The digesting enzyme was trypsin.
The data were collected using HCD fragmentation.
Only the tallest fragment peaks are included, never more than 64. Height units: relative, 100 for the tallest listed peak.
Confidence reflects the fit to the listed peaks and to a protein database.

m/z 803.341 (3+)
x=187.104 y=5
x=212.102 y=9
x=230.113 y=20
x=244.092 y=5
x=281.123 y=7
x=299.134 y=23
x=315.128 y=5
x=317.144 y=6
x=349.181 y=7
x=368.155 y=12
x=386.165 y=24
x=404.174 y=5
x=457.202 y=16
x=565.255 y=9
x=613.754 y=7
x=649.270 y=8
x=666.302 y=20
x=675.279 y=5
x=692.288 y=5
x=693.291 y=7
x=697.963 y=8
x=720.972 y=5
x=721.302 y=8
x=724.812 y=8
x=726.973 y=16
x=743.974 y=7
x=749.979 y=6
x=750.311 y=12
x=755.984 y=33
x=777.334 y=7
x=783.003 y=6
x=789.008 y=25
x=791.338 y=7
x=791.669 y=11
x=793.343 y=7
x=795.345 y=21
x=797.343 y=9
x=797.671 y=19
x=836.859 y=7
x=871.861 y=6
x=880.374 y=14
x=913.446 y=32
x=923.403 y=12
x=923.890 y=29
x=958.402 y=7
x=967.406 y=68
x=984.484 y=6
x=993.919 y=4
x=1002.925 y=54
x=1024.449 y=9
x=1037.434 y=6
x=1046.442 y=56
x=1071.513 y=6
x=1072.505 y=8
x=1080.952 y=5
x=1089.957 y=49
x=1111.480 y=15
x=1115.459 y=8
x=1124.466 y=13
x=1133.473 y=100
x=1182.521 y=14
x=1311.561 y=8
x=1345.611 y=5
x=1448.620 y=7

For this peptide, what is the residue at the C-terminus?
Arginine, R.

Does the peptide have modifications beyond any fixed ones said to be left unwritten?
Yes, the peptide has carbamylation on the N-terminus.

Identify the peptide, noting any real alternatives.
1) (+43.01)-VSSSASSSSHHEASTQETSESSR (prob. 99%)

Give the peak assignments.
b2-H2O: 212.10
b2: 230.11
b3-H2O: 299.13
b3: 317.14
y3: 349.18
b4-H2O: 386.17
b4: 404.17
b5-H2O: 457.20
y5: 565.26
b12^2: 613.75
b7: 649.27
y6: 666.30
y20^3: 697.96
y13^2: 724.81
y21^3: 726.97
y22^3: 755.98
y7-H2O: 777.33
y14^2: 793.34
y7: 795.35
p-H2O^3: 797.34
p-NH3^3: 797.67
y15^2: 836.86
b17^2: 871.86
y16^2: 880.37
y8: 923.40
y17^2: 923.89
y18-H2O^2: 958.40
y18^2: 967.41
y19-H2O^2: 993.92
y19^2: 1002.93
y9: 1024.45
y20-H2O^2: 1037.43
y20^2: 1046.44
y21-H2O^2: 1080.95
y21^2: 1089.96
y10: 1111.48
y22-H2O^2: 1124.47
y22^2: 1133.47
y11: 1182.52
y12: 1311.56
y13: 1448.62